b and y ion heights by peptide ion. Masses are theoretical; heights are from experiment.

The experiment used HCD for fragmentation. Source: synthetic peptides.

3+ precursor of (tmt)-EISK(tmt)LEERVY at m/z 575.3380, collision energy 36
579.860 / 100 b6^2+, 566.293 / 56 y4, 644.382 / 53 b7^2+, 515.339 / 44 b5^2+, 458.797 / 39 b4^2+, 683.401 / 37 y9^2+,
359.213 / 25 b1, 437.251 / 23 y3, 182.081 / 19 y1, 472.297 / 18 b2, 626.859 / 16 y8^2+, 808.420 / 14 y6,
281.150 / 6 y2, 583.343 / 6 y7^2+, 695.336 / 6 y5, 1252.710 / 6 y8

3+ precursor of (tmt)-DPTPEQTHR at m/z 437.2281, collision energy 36
345.197 / 100 b1, 543.298 / 58 b3, 175.119 / 41 y1, 767.379 / 36 y6, 541.284 / 32 y4, 442.250 / 30 b2,
670.327 / 28 y5, 413.226 / 27 y3, 384.193 / 11 y6^2+, 312.178 / 7 y2

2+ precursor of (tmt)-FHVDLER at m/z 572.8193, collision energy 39
175.119 / 100 y1, 417.246 / 96 y3, 364.700 / 82 b4^2+, 728.393 / 62 b4, 514.298 / 46 b2, 377.239 / 35 b1,
768.400 / 23 y6, 613.366 / 13 b3, 631.341 / 13 y5, 970.520 / 13 b6, 532.273 / 12 y4, 384.704 / 8 y6^2+,
421.242 / 8 b5^2+, 841.477 / 8 b5, 485.763 / 7 b6^2+, 304.162 / 5 y2

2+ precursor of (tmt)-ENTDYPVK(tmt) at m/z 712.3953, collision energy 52
689.330 / 100 b4, 359.213 / 74 b1, 376.276 / 71 y1, 572.397 / 33 y3, 473.256 / 30 b2, 574.303 / 17 b3,
475.344 / 16 y2, 735.460 / 4 y4, 852.394 / 3 b5

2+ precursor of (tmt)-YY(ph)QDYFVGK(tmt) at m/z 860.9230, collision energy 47
393.234 / 100 b1, 879.349 / 78 b4, 433.297 / 73 y2, 376.276 / 35 y1, 636.263 / 28 b2, 532.366 / 26 y3,
764.322 / 17 b3, 1042.412 / 12 b5, 679.434 / 11 y4, 842.497 / 9 y5

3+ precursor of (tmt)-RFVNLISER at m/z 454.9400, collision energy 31
391.194 / 100 y3, 504.278 / 84 y4, 175.119 / 76 y1, 594.851 / 62 b8^2+, 430.271 / 58 b5^2+, 530.329 / 49 b7^2+,
486.813 / 44 b6^2+, 617.362 / 43 y5, 373.729 / 42 b4^2+, 731.405 / 33 y6, 859.535 / 16 b5, 193.639 / 15 b1^2+,
746.451 / 15 b4, 830.473 / 9 y7, 267.173 / 8 b2^2+, 977.541 / 8 y8, 304.162 / 5 y2, 316.708 / 4 b3^2+,
386.271 / 3 b1, 632.408 / 3 b3, 252.642 / 2 y4^2+, 972.619 / 2 b6, 1059.651 / 2 b7, 533.340 / 1 b2

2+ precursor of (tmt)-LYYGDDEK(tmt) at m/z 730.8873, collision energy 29
505.318 / 100 y2, 956.456 / 86 b6, 343.254 / 79 b1, 1118.520 / 71 y7, 506.318 / 64 b2, 620.345 / 64 y3,
841.429 / 57 b5, 955.457 / 57 y6, 792.394 / 43 y5, 669.381 / 36 b3, 376.276 / 29 y1, 1085.499 / 21 b7,
726.402 / 7 b4, 735.372 / 7 y4

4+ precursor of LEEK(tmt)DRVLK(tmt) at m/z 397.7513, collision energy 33
492.305 / 100 y8^3+, 449.290 / 68 y7^3+, 376.276 / 13 y1, 372.768 / 10 y4^2+, 406.276 / 10 y6^3+, 489.360 / 8 y2,
430.282 / 4 y5^2+, 588.428 / 4 y3, 243.134 / 3 b2, 500.785 / 2 b6^2+, 550.319 / 1 b7^2+

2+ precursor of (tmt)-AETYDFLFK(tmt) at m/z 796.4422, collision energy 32
809.388 / 100 b5, 783.497 / 65 y4, 376.276 / 52 y1, 430.250 / 45 b2, 523.344 / 45 y2, 1069.540 / 35 b7,
956.456 / 34 b6, 301.207 / 32 b1, 531.298 / 25 b3, 636.428 / 22 y3, 898.524 / 20 y5, 1162.635 / 20 y7,
1216.609 / 18 b8, 1061.587 / 15 y6, 694.361 / 14 b4, 1291.677 / 14 y8